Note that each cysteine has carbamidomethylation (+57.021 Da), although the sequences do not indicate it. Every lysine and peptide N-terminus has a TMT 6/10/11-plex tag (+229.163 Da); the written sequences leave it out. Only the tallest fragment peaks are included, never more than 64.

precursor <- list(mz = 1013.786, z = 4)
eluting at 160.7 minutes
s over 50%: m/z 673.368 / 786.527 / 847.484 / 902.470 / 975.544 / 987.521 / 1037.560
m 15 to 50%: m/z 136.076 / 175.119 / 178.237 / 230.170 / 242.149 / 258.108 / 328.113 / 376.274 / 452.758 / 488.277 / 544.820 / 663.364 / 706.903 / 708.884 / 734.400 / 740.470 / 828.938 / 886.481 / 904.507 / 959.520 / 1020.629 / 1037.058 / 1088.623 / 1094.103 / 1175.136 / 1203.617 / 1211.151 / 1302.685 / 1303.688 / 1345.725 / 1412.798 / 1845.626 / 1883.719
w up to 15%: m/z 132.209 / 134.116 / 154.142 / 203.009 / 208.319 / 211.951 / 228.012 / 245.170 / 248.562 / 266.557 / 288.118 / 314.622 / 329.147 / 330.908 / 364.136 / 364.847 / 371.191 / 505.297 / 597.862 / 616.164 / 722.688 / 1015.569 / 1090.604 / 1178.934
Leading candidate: FQSAAIGALQEASEAYLVGLFEDTNLCAIHAKR
P(correct): 99%
Molecular formula: C175[13C]8H289N45[15N]2O54S | Calculated mass: 4051.1243 Da | Share of listed intensity explained: 49% | Neutral mass: 4051.115 Da
Peak identities: 136.076 is imm(Y), 175.119 is y1, 230.170 is tag ion, 242.149 is internal-LQ, 258.108 is internal-QE, 288.118 is internal-EAS, 329.147 is internal-QEA, 371.191 is internal-LQE, 505.297 is b2, 663.364 is b4, 706.903 is y10++, 734.400 is b5, 740.470 is y4, 828.938 is y12++, 847.484 is b6, 902.470 is y13++, 904.507 is b7, 975.544 is b8, 987.521 is y15++, 1037.058 is y16++, 1037.560 is y16++ iso1, 1088.623 is b9, 1175.136 is y18++, 1345.725 is b11, 1412.798 is y10

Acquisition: The sample was sourced from Felis catus. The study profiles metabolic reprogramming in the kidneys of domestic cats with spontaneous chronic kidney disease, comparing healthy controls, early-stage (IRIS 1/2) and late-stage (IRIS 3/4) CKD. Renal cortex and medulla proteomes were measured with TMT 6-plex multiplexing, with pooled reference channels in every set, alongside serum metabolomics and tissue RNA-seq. Sample conditions: material: kidney cortex. The proteins underwent trypsin digestion. Note that the instrument was Orbitrap Fusion Lumos.